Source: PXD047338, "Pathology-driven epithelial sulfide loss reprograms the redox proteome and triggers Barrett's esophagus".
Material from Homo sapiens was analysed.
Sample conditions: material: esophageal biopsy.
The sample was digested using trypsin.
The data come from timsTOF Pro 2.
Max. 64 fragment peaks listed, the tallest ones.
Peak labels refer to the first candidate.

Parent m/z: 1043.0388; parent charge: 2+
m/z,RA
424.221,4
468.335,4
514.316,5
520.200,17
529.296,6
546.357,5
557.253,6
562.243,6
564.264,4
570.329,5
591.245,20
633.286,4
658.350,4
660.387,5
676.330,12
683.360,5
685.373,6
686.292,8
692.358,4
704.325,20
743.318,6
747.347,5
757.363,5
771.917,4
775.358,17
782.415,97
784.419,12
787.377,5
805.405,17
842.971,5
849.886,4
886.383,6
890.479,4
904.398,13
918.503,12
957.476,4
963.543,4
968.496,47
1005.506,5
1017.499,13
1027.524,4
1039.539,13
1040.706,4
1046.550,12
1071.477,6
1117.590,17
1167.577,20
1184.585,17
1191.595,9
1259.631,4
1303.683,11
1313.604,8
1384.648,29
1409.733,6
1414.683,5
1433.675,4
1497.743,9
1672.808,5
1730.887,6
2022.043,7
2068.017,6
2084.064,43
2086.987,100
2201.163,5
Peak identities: 570.329 -> y6 | 685.373 -> y7 +D | 782.415 -> y8 +P | 968.496 -> y9 +W | 1039.539 -> y10 +A | 1167.577 -> y11 +Q | 1409.733 -> y13 +EI | 529.296 -> b6 | 805.405 -> b8 +FE | 918.503 -> b9 +I | 1046.550 -> b10 +Q | 1117.590 -> b11 +A | 1303.683 -> b12 +W | 1005.506 -> y19-H2O++ | 658.350 -> b7-H2O | 1497.743 -> b14-H2O
Proposed peptide: GALISSFEIQAWPDGPALGR (0.90)
Mods: none | Elemental formula: C95H145N25O28 | Calculated mass: 2084.0691 Da | Bond coverage: 9 of 19 | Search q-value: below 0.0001 | From protein: V-set and immunoglobulin domain-containing protein 10-like (VSIG10L, Q86VR7) | Neutral mass: 2084.063 Da | Residues the ladder does not order: G1-S6, G15-R20